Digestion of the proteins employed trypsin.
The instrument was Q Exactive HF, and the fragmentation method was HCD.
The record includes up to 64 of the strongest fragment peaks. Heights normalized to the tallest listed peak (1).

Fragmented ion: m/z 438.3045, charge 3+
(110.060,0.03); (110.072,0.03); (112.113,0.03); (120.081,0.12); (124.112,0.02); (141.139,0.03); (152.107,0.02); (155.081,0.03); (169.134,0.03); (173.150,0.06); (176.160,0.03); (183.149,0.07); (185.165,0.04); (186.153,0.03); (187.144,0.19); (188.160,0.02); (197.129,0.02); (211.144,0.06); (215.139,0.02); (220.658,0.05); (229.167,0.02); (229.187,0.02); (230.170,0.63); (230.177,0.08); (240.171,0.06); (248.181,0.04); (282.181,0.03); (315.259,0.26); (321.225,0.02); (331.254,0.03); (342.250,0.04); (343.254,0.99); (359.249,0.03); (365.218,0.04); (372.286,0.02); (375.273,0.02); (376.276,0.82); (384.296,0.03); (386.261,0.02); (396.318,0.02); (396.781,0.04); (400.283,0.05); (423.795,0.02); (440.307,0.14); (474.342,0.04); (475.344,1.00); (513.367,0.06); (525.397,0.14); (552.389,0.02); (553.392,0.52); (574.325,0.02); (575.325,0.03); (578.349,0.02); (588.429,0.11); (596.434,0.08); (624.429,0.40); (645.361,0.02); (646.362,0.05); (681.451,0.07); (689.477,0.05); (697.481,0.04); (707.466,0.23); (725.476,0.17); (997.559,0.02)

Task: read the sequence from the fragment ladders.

For precursor m/z 438.3045 and charge 3+: neutral mass 1311.892 Da.

y ladder, starting at 19.018 for water plus a proton, read from the C-terminus:
y1 376.276: +357.258 = K(+229.16)
y2 475.344: +99.068 = V
y3 588.429: +113.085 = L/I
y4 689.477: +101.048 = T
Whole peptide (MH+) minus the last y ion: 623.42 = a stretch that the mass alone does not identify

b ladder, read from the N-terminal end, beginning with a proton (1.007):
b1 343.254: +342.247 = L/I with the terminal +229.16
b2 440.307: +97.053 = P
b3 553.392: +113.085 = L/I
b4 624.429: +71.037 = A
b5 725.476: +101.047 = T
What is left from the last b ion to MH+ less water: 569.41 = a stretch that the mass alone does not identify

Match: (tmt)-LPLATIVK(tmt), calculated mass 1311.890 Da. Caveat: nothing in these steps tells L from I.

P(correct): 99%
Labelled peaks: y1 376.276, y2 475.344, y3 588.429, y4 689.477, b1 343.254, b2 440.307, b3 553.392, b4 624.429, b5 725.476, y1-17 359.249, b5-18 707.466, a1 315.259, a3 525.397, a4 596.434, a5 697.481, int. PL-28 183.149, int. TI-28 187.144, int. TI-18 197.129, int. PL 211.144, int. TI 215.139, int. PLA 282.181, tag ion 230.170